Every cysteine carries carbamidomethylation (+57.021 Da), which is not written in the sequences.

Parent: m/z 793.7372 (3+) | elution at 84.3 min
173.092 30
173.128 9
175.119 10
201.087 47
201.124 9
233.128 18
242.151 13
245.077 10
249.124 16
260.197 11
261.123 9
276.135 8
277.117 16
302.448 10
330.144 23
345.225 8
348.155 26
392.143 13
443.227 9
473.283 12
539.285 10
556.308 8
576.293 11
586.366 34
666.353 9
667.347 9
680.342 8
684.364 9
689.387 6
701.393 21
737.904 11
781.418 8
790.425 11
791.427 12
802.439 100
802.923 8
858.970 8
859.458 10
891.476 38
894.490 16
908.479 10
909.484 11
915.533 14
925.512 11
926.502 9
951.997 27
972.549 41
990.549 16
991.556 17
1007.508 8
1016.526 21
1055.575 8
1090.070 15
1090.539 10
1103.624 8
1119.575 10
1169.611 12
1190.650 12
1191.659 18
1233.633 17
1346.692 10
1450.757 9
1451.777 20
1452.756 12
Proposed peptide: AEFQ(deam)DALEKLNM(ox)GITDLQGLR (70%); AEFQDALEKLNM(ox)GITDLQGLR as its M+1 isotope (30%)
Precursor neutral mass: 2378.190 Da
Fragment assignments, taking the likeliest candidate: [(173.092, "a2"), (175.119, "y1"), (201.087, "b2"), (242.151, "int. LQ"), (245.077, "int. Q(deam)D"), (249.124, "int. EF-CO"), (277.117, "int. EF"), (330.144, "b3-H2O"), (345.225, "y3"), (348.155, "b3"), (392.143, "int. FQ(deam)D"), (473.283, "y4"), (586.366, "y5"), (684.364, "y6-NH3"), (701.393, "y6"), (737.904, "y13++"), (802.439, "y7"), (858.970, "y15++"), (894.490, "y16++"), (915.533, "y8"), (951.997, "y17++"), (972.549, "y9"), (1007.508, "y18-H2O++"), (1016.526, "y18++"), (1090.070, "y19++"), (1119.575, "y10"), (1233.633, "y11"), (1346.692, "y12")]

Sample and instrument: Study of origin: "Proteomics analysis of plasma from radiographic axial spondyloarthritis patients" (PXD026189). The biological source of the sample is Homo sapiens. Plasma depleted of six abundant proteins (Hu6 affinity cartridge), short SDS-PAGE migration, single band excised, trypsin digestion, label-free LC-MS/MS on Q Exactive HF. Sample conditions: material: depleted plasma; time: baseline; treatment: none (pre-treatment); clinical group: axial spondyloarthritis, non-responder. The peptides come from proteins digested with trypsin. These spectra were measured on Q Exactive HF.